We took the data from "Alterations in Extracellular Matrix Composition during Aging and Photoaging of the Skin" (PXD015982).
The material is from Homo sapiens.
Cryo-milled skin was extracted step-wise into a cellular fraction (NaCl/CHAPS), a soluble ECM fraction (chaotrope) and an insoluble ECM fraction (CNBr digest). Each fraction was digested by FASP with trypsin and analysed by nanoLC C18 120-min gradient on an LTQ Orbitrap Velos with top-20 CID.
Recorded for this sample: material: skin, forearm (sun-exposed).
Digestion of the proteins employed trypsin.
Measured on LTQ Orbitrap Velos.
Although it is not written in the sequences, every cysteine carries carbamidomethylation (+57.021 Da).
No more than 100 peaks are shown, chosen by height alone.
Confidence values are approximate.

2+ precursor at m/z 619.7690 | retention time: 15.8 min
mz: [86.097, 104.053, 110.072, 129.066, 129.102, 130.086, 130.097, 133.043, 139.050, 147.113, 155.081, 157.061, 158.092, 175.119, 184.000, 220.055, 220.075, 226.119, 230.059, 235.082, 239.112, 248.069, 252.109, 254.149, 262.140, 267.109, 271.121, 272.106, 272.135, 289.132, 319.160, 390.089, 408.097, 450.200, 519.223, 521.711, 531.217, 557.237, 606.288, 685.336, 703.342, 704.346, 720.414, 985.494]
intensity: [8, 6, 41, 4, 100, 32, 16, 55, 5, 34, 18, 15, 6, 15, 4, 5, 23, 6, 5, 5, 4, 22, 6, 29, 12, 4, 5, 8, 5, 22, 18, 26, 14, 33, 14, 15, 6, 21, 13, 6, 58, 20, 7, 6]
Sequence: CSCKPGVMGDK
Est. probability: 99%
Competing matches: nothing close
Modified residues: only the fixed ones
Chemical formula: C48H83N15O17S3
Calculated mass: 1237.5253 Da
Error: -1.5 ppm
Intensity explained: 73%
Bond coverage: 8 of 10
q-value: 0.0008
Protein: Laminin subunit gamma-1 (LAMC1, P11047)
Protein's organism: Homo sapiens
Precursor neutral mass: 1237.523 Da
Residues whose order the peaks leave open: C1-S2, G6-V7
Ion assignments: 104.053 Imm-M, 129.102 y1-H2O, 130.086 y1-NH3, 133.043 a1, 147.113 y1, 155.081 internal PG, 220.075 a2, 230.059 b2-H2O, 248.069 b2, 254.149 internal PGV, 262.140 y2, 289.132 internal CK, 319.160 y3, 390.089 b3-H2O, 408.097 b3, 450.200 y4, 557.237 internal PGVMGD, 606.288 y6, 685.336 y7-H2O, 703.342 y7, 704.346 y7 iso1